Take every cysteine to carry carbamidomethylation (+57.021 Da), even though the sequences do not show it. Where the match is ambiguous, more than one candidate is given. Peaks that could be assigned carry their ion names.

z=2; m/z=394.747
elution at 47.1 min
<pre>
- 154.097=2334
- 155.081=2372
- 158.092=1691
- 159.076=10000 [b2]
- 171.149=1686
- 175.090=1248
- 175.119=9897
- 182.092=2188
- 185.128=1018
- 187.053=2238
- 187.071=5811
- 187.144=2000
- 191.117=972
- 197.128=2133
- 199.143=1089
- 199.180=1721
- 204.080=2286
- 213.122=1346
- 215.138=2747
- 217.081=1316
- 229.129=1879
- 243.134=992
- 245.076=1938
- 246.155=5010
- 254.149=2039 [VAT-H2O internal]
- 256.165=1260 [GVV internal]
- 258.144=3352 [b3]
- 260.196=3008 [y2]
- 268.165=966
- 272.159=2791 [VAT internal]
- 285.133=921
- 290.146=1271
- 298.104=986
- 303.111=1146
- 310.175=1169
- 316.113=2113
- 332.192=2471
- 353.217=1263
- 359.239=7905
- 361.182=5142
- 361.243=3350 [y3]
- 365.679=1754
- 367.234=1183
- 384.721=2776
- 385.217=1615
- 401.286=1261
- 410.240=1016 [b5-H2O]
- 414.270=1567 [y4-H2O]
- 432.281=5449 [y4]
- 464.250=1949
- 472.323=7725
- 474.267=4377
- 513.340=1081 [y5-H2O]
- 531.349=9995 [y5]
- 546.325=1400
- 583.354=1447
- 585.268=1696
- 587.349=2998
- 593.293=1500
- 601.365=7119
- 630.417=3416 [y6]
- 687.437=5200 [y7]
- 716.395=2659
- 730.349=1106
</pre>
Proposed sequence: TGVVATIK
Reliability: 99%
Modified residues: none
Elemental formula: C35H65N9O11
Explained intensity: 30%
Cleavages seen: 6 of 7
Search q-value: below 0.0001
Protein: Amidohydrolase family protein (SPO2811, Q5LPN7)
Species: Ruegeria pomeroyi
Measured neutral mass: 787.479 Da
Order not fixed by the main ion series: I7-K8
Likely co-fragmented peptide: ADELIAR/2 at m/z 394.22, with y1 175.119, b2 187.071, y2 246.155, b3 316.113, y3 359.239, y4 472.323, y5 601.365, y6 716.395

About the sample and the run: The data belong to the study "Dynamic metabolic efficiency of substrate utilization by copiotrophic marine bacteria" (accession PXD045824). The study's record names Alteromonas macleodii and Ruegeria pomeroyi DSS-3. The sample: strain: DSS-3; material: cells; medium: acetate. The peptides result from digestion with trypsin. Analysis was carried out on Orbitrap Fusion.